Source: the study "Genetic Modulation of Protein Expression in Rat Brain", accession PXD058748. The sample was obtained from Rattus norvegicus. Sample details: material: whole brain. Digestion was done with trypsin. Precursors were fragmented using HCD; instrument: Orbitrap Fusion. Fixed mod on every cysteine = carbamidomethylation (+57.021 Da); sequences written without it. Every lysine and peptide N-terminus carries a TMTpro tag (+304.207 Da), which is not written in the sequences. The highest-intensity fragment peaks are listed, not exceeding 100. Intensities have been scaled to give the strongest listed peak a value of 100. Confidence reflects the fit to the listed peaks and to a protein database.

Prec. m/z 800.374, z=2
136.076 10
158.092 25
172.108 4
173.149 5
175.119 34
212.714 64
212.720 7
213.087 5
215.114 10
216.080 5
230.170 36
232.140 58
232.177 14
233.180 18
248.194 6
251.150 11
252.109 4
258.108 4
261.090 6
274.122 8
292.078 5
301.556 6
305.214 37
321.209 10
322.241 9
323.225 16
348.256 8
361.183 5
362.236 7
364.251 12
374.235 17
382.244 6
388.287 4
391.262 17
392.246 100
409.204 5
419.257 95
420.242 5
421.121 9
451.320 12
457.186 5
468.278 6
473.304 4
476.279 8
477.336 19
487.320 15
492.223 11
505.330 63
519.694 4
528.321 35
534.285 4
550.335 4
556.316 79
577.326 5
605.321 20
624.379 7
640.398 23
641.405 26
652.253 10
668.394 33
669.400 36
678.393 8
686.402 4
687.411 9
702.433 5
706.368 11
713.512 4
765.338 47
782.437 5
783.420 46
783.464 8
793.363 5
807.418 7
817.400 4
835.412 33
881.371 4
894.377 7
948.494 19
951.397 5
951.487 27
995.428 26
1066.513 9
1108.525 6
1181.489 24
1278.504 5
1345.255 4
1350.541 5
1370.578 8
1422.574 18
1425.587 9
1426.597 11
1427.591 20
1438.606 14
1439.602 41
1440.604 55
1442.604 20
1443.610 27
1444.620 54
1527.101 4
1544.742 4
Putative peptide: NGETELCMEGR (confident, 99%)
Modified residues: only the fixed ones
Share of listed intensity explained: 30%
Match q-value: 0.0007
Order not shown by the fragments: none
Matched peaks: 158.092 -> y1-NH3, 175.119 -> y1, 215.114 -> y2-NH3, 232.140 -> y2, 305.214 -> tag ion, 361.183 -> y3, 391.262 -> a1, 419.257 -> b1, 421.121 -> int CME, 476.279 -> b2, 492.223 -> y4, 577.326 -> a3, 605.321 -> b3, 652.253 -> y5, 706.368 -> b4, 765.338 -> y6, 807.418 -> a5, 817.400 -> b5-H2O, 835.412 -> b5, 894.377 -> y7, 948.494 -> b6, 995.428 -> y8, 1108.525 -> b7, 1181.489 -> y10